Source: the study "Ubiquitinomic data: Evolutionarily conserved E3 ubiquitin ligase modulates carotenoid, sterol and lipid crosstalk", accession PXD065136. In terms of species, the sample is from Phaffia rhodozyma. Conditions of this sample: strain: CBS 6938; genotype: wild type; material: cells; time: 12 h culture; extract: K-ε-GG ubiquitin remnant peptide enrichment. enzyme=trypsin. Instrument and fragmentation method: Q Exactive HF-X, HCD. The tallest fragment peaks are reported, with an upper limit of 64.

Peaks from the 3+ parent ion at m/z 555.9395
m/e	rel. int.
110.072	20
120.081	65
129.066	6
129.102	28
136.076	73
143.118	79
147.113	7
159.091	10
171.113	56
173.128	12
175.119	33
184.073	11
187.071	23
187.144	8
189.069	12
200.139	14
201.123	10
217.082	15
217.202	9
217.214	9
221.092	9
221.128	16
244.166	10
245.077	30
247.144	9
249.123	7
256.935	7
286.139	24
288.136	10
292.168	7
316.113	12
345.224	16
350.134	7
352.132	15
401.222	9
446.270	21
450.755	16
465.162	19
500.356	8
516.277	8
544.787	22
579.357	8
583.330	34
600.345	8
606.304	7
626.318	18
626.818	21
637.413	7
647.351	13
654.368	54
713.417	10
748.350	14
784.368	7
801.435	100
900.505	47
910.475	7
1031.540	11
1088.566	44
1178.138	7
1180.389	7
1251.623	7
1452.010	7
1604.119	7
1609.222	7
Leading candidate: VADEYGMVFAHTGLR - high
Elemental formula: C74H112N20O22S | Precursor mass error: -0.8 ppm | Matched intensity: 78% | Bonds covered: 12 of 14 | Species: Phaffia rhodozyma | Neutral mass: 1664.797 Da | Stretches of unproven order: V1-A2, G13-L14
Assigned peaks: 175.119 (y1) | 345.224 (y3) | 446.270 (y4) | 583.330 (y5) | 292.168 (y5^2) | 654.368 (y6) | 801.435 (y7) | 401.222 (y7^2) | 900.505 (y8) | 450.755 (y8^2) | 1031.540 (y9) | 516.277 (y9^2) | 1088.566 (y10) | 544.787 (y10^2) | 1251.623 (y11) | 626.318 (y11^2) | 748.350 (y13^2) | 171.113 (b2) | 286.139 (b3) | 143.118 (a2) | 187.071 (internal-AD) | 189.069 (internal-GM) | 217.082 (internal-DE-CO) | 221.092 (internal-YG) | 245.077 (internal-DE) | 247.144 (internal-VF) | 288.136 (internal-GMV) | 316.113 (internal-ADE) | 350.134 (internal-EYG) | 352.132 (internal-YGM) | 465.162 (internal-DEYG) | 110.072 (imm. H) | 120.081 (imm. F) | 136.076 (imm. Y) | 626.818 (y11^2+i)